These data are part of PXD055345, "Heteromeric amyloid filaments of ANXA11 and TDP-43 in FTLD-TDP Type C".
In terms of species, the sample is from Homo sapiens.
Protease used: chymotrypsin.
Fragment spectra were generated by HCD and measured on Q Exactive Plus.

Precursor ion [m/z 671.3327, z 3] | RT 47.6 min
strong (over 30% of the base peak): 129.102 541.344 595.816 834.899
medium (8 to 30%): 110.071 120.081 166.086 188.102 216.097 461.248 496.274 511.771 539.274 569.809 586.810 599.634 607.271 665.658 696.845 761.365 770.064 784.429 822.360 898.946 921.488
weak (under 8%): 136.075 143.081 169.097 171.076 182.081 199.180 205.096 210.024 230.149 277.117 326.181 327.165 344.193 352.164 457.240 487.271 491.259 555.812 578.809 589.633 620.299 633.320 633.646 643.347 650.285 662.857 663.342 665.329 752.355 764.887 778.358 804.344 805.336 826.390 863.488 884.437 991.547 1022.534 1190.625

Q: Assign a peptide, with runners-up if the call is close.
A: NTKFESDPATHNEPGVRL
Reliability: confident

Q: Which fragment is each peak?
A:
110.07: immonium H
120.08: immonium F
169.10: internal PA
188.10: a2+
216.10: b2+
230.15: internal TK
277.12: internal FE
326.18: b3-H2O+
327.17: b3-NH3+
344.19: b3+
461.25: y8++
491.26: b4+
511.77: y9++
541.34: y5+
586.81: y11-H2O++
595.82: y11++
599.63: y16+++
620.30: b5+
633.32: y17+++
650.29: internal PATHNE
665.33: parent-H2O+++
665.66: parent-NH3+++
696.85: y13++
752.36: y14-H2O++
761.37: y14++
784.43: y7+
804.34: b7-H2O+
805.34: b7-NH3+
822.36: b7+
826.39: y15-NH3++
834.90: y15++
898.95: y16++
921.49: y8+
1022.53: y9+
1190.63: y11+